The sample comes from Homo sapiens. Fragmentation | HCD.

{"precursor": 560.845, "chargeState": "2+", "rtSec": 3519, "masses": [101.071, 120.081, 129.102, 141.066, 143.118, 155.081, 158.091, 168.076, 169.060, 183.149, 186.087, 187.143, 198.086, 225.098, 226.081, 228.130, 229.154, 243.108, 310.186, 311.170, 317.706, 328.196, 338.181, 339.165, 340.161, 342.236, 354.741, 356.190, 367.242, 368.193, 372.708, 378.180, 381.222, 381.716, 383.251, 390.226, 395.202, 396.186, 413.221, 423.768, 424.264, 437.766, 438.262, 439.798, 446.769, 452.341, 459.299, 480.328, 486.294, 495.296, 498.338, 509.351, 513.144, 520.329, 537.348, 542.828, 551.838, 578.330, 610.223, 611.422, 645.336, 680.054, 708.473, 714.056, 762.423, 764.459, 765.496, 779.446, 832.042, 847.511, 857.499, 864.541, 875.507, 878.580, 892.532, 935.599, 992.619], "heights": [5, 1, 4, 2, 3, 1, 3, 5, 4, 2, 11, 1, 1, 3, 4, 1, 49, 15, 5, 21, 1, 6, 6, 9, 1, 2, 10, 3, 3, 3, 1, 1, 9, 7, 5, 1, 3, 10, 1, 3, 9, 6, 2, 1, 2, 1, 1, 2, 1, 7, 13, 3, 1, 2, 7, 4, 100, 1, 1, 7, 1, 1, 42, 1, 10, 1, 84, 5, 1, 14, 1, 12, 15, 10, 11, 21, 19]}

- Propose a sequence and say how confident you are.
  QGGLGPIRIPL (high, 99%)

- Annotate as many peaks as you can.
  101.07 (a1), 155.08 (internal-GP), 158.09 (a2), 168.08 (b2-H2O), 169.06 (b2-NH3), 186.09 (b2), 225.10 (b3-H2O), 226.08 (b3-NH3), 229.15 (y2), 243.11 (b3), 328.20 (a4), 338.18 (b4-H2O), 339.17 (b4-NH3), 342.24 (y3), 354.74 (y6^2), 356.19 (b4), 367.24 (internal-PIR), 381.22 (b8-H2O^2), 381.72 (b8-NH3^2), 383.25 (y7^2), 390.23 (b8^2), 395.20 (b5-H2O), 396.19 (b5-NH3), 424.26 (internal-GPIR), 437.77 (b9-H2O^2), 438.26 (b9-NH3^2), 439.80 (y8^2), 446.77 (b9^2), 480.33 (y4-H2O), 486.29 (b10-H2O^2), 495.30 (b10^2), 498.34 (y4), 551.84 (prec-H2O^2), 611.42 (y5), 708.47 (y6), 762.42 (b8-NH3), 765.50 (y7), 779.45 (b8), 864.54 (a9), 875.51 (b9-NH3), 878.58 (y8), 892.53 (b9), 935.60 (y9), 992.62 (y10)

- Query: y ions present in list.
  y2, y3, y4, y5, y6, y7, y8, y9 and y10.

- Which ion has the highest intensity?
  m/z 551.838 is due to prec-H2O^2, that is, the whole peptide after loss of water.

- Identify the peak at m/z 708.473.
  That's y6 at m/z 708.473, in other words the last 6 residues (PIRIPL), charge 1+.